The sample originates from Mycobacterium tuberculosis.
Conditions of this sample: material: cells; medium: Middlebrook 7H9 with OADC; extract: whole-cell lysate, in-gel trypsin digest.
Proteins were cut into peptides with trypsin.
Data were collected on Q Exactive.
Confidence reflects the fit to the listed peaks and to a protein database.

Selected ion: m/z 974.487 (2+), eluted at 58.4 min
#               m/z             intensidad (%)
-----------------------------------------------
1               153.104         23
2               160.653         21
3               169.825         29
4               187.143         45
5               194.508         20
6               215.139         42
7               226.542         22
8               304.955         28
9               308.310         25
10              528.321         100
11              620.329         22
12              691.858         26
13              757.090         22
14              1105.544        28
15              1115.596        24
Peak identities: 187.143 a2, 215.139 b2, 528.321 y5, 1105.544 y11
Shortlist: {"TLEEIQESFNSAAPGNIK": 0.60}
Neutral mass: 1946.959 Da